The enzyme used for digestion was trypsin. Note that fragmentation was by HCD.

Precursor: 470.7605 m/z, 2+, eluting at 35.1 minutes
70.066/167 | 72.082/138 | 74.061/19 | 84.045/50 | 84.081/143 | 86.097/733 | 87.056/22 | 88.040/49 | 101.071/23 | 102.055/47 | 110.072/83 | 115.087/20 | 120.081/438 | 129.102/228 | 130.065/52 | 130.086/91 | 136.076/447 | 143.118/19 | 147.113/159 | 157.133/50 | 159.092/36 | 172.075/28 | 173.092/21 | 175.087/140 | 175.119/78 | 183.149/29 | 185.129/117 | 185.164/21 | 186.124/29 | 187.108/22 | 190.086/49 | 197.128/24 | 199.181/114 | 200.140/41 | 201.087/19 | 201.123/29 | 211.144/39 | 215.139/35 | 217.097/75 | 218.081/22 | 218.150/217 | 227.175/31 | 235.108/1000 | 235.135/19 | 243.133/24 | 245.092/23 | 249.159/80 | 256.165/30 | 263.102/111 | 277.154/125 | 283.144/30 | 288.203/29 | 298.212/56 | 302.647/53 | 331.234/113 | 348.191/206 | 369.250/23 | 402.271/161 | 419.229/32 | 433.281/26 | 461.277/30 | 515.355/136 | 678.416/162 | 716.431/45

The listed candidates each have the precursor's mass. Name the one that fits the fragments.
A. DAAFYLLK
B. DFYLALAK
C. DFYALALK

The answer is DFYLALAK, option B. The b and y ions that match come to 1 for A, 7 for B and 5 for C.

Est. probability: 0.99
Fragment ions: 235.108 a2, 86.097 imm L/I, 136.076 imm Y, 120.081 imm F, 129.102 y1-H2O, 218.150 y2, 348.191 internal YLA, 678.416 y6, 402.271 y4, 147.113 y1, 84.081 imm K-NH3, 515.355 y5, 277.154 internal YL, 185.129 internal LA, 331.234 y3, 263.102 b2, 130.086 y1-NH3, 249.159 internal YL-CO, 298.212 internal LAL, 157.133 internal LA-CO, 88.040 a1, 200.140 y2-H2O, 461.277 internal YLAL, 256.165 internal ALA, 201.123 y2-NH3, 369.250 internal LALA, 245.092 b2-H2O